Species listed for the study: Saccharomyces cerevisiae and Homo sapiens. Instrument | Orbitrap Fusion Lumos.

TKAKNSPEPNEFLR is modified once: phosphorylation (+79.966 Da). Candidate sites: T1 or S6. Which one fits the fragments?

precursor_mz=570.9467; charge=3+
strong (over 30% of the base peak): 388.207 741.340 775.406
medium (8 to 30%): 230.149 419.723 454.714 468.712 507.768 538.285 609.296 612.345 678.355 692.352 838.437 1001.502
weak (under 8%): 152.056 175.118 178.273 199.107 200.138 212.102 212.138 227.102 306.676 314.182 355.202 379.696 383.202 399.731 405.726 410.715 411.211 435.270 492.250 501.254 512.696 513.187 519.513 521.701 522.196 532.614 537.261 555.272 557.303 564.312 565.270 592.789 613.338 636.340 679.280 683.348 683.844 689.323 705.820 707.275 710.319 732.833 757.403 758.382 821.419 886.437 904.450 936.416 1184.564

There is a fit between b2 at 230.149, y11^2 at 705.820 and y12^2 at 741.340 and S6, and none between b2 at 230.149, y11^2 at 705.820 and y12^2 at 741.340 and T1. It sits on S6: TKAKNS[Phospho]PEPNEFLR.

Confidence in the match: almost certain, 99%
Peak identities: {"175.118": "y1", "199.107": "int PE-28", "200.138": "int KA", "212.102": "int PN", "212.138": "b2-18", "227.102": "int PE", "230.149": "b2", "306.676": "b6-98^2", "314.182": "int AKN", "355.202": "b7-98^2", "379.696": "y6-17^2", "388.207": "y6^2", "419.723": "b8-98^2", "435.270": "y3", "468.712": "b8^2", "492.250": "y8-18^2", "501.254": "y8^2", "537.261": "y13^3", "538.285": "prec-98^3", "564.312": "y4", "565.270": "prec-17^3", "592.789": "y10-98^2", "612.345": "b6-98", "613.338": "b6-98 13C", "678.355": "y5", "692.352": "y12-98^2", "705.820": "y11^2", "710.319": "b6", "732.833": "y12-17^2", "741.340": "y12^2", "757.403": "y6-18", "758.382": "y6-17", "775.406": "y6", "838.437": "b8-98", "886.437": "y7-18", "904.450": "y7", "936.416": "b8", "1001.502": "y8", "1184.564": "y10-98"}